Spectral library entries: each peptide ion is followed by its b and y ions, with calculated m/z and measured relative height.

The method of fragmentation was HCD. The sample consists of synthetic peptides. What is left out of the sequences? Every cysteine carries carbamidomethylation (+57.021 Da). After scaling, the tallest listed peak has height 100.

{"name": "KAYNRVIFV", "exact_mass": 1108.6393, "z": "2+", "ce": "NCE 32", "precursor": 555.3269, "peaks": {"118.086": [8, "y1"],"200.139": [10, "b2"],"265.155": [48, "y2"],"317.177": [10, "b5^2"],"363.203": [3, "b3"],"366.711": [19, "b6^2"],"374.229": [1, "y6^2"],"378.239": [1, "y3"],"423.253": [49, "b7^2"],"477.246": [1, "b4"],"496.787": [30, "b8^2"],"732.415": [15, "b6"],"747.451": [19, "y6"],"845.499": [32, "b7"],"910.515": [77, "y7"],"981.552": [100, "y8"],"992.568": [10, "b8"]}}

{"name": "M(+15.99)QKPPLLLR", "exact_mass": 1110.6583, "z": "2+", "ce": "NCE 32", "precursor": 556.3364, "peaks": {"175.119": [6, "y1"],"276.101": [20, "b2"],"288.203": [1, "y2"],"306.216": [1, "y5^2"],"354.742": [12, "y6^2"],"401.287": [1, "y3"],"404.196": [4, "b3"],"418.789": [4, "y7^2"],"482.819": [1, "y8^2"],"501.249": [1, "b4"],"514.371": [1, "y4"],"611.424": [9, "y5"],"708.477": [100, "y6"],"711.386": [1, "b6"],"824.470": [1, "b7"],"836.572": [16, "y7"],"937.554": [1, "b8"],"964.630": [1, "y8"]}}

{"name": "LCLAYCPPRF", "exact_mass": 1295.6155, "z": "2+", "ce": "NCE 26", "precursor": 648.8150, "peaks": {"166.086": [11, "y1"],"274.122": [77, "b2"],"322.187": [2, "y2"],"387.206": [31, "b3"],"419.240": [3, "y3"],"420.197": [3, "y6^2"],"458.243": [15, "b4"],"512.258": [3, "y8^2"],"516.293": [56, "y4"],"566.276": [4, "b9^2"],"592.273": [15, "y9^2"],"621.307": [7, "b5"],"676.324": [46, "y5"],"781.337": [6, "b6"],"839.387": [73, "y6"],"910.424": [85, "y7"],"1023.508": [100, "y8"],"1131.544": [2, "b9"],"1183.539": [4, "y9"]}}

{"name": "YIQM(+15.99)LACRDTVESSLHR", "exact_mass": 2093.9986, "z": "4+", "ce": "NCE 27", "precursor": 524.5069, "peaks": {"156.593": [2, "y2^2"],"175.119": [9, "y1"],"213.135": [5, "y3^2"],"256.651": [4, "y4^2"],"277.155": [31, "b2"],"300.167": [19, "y5^2"],"312.178": [13, "y2"],"364.688": [8, "y6^2"],"405.213": [7, "b3"],"414.222": [3, "y7^2"],"425.262": [13, "y3"],"453.886": [3, "y11^3"],"477.565": [8, "y12^3"],"512.294": [14, "y4"],"515.260": [15, "y13^3"],"522.259": [4, "y9^2"],"552.249": [4, "b4"],"564.271": [20, "y14^3"],"584.268": [4, "b9^2"],"599.326": [65, "y5"],"606.958": [100, "y15^3"],"634.792": [14, "b10^2"],"644.652": [21, "y16^3"],"680.325": [16, "y11^2"],"715.844": [19, "y12^2"],"728.369": [31, "y6"],"748.847": [4, "b12^2"],"772.386": [23, "y13^2"],"827.437": [5, "y7"],"845.904": [9, "y14^2"]}}

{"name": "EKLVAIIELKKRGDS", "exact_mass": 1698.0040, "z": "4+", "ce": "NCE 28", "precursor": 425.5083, "peaks": {"106.050": [1, "y1"],"258.145": [4, "b2"],"271.171": [1, "b5^2"],"327.713": [1, "b6^2"],"345.698": [2, "y6^2"],"349.205": [5, "y9^3"],"371.229": [4, "b3"],"386.900": [4, "y10^3"],"402.240": [14, "y7^2"],"410.579": [1, "y11^3"],"434.199": [2, "y4"],"466.762": [27, "y8^2"],"470.297": [4, "b4"],"523.304": [100, "y9^2"],"531.994": [1, "b14^3"],"541.334": [10, "b5"],"562.294": [6, "y5"],"579.846": [33, "y10^2"],"615.364": [22, "y11^2"],"654.419": [3, "b6"],"664.898": [1, "y12^2"],"690.389": [4, "y6"],"803.473": [4, "y7"],"932.516": [3, "y8"],"1045.600": [1, "y9"]}}

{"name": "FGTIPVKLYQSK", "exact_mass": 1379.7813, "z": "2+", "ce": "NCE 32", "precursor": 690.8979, "peaks": {"147.113": [6, "y1"],"205.097": [13, "b2"],"234.145": [10, "y2"],"306.145": [53, "b3"],"362.203": [4, "y3"],"383.727": [1, "y6^2"],"419.229": [3, "b4"],"433.261": [1, "y7^2"],"481.787": [28, "y8^2"],"516.282": [2, "b5"],"525.267": [13, "y4"],"538.329": [5, "y9^2"],"574.329": [3, "b10^2"],"588.853": [1, "y10^2"],"615.350": [1, "b6"],"617.364": [4, "y11^2"],"638.351": [12, "y5"],"766.446": [14, "y6"],"856.529": [1, "b8"],"865.514": [6, "y7"],"962.567": [100, "y8"],"1019.592": [2, "b9"],"1075.651": [3, "y9"],"1147.651": [6, "b10"],"1176.699": [1, "y10"],"1233.720": [2, "y11"],"1234.683": [1, "b11"]}}

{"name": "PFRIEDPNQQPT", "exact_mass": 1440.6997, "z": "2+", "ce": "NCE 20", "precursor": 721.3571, "peaks": {"120.066": [1, "y1"],"217.118": [100, "y2"],"245.128": [1, "b2"],"345.177": [10, "y3"],"401.230": [3, "b3"],"473.235": [2, "y4"],"485.243": [1, "b8^2"],"514.314": [2, "b4"],"549.272": [14, "b9^2"],"587.278": [1, "y5"],"599.297": [9, "y10^2"],"613.302": [92, "b10^2"],"643.356": [11, "b5"],"661.828": [8, "b11^2"],"684.331": [19, "y6"],"758.383": [33, "b6"],"799.358": [6, "y7"],"855.436": [1, "b7"],"928.401": [1, "y8"],"969.479": [6, "b8"],"1041.485": [1, "y9"],"1097.537": [16, "b9"],"1225.596": [81, "b10"]}}

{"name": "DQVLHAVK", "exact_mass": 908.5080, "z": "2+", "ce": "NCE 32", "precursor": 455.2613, "peaks": {"147.113": [34, "y1"],"227.642": [3, "y4^2"],"244.093": [100, "b2"],"246.181": [14, "y2"],"284.184": [2, "y5^2"],"297.156": [4, "b5^2"],"317.218": [27, "y3"],"333.719": [2, "y6^2"],"343.161": [18, "b3"],"454.277": [34, "y4"],"456.245": [2, "b4"],"567.361": [43, "y5"],"593.304": [7, "b5"],"664.341": [16, "b6"],"666.430": [43, "y6"],"763.410": [6, "b7"]}}

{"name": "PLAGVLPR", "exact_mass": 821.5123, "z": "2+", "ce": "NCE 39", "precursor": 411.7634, "peaks": {"175.119": [33, "y1"],"211.144": [36, "b2"],"271.176": [5, "y5^2"],"272.172": [22, "y2"],"282.181": [9, "b3"],"339.203": [5, "b4"],"385.256": [7, "y3"],"484.324": [4, "y4"],"541.346": [33, "y5"],"612.383": [100, "y6"],"725.467": [41, "y7"]}}

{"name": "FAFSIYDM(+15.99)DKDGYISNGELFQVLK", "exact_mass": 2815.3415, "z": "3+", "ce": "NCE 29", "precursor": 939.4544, "peaks": {"147.113": [23, "y1"],"219.113": [67, "b2"],"260.197": [30, "y2"],"366.181": [28, "b3"],"453.213": [18, "b4"],"634.392": [30, "y5"],"747.476": [23, "y6"],"933.540": [35, "y8"],"986.988": [15, "y17^2"],"1044.501": [19, "y18^2"],"1047.583": [43, "y9"],"1126.033": [35, "y19^2"],"1134.615": [100, "y10"],"1182.575": [22, "y20^2"],"1226.091": [25, "y21^2"],"1247.699": [24, "y11"],"1299.625": [17, "y22^2"]}}

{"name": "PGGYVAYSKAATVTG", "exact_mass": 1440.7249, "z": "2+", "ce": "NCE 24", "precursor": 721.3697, "peaks": {"155.081": [13, "b2"],"177.087": [56, "y2"],"212.103": [24, "b3"],"276.155": [15, "y3"],"375.166": [93, "b4"],"377.203": [7, "y4"],"462.235": [6, "b9^2"],"474.235": [100, "b5"],"519.277": [5, "y6"],"533.272": [10, "b11^2"],"545.272": [79, "b6"],"583.796": [20, "b12^2"],"633.330": [55, "b13^2"],"647.372": [11, "y7"],"683.854": [59, "b14^2"],"708.335": [63, "b7"],"734.404": [38, "y8"],"795.367": [20, "b8"],"897.468": [48, "y9"],"923.462": [12, "b9"],"968.505": [79, "y10"],"994.499": [11, "b10"],"1065.536": [26, "b11"],"1067.573": [35, "y11"],"1166.584": [27, "b12"],"1265.652": [22, "b13"],"1287.658": [6, "y13"],"1344.679": [10, "y14"]}}

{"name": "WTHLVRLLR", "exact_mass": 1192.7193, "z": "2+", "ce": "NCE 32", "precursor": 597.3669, "peaks": {"175.119": [100, "y1"],"401.287": [11, "y3"],"425.193": [21, "b3"],"453.803": [45, "y7^2"],"504.327": [23, "y8^2"],"538.277": [11, "b4"],"637.346": [8, "b5"],"656.457": [7, "y5"],"769.541": [8, "y6"],"1019.615": [35, "b8"]}}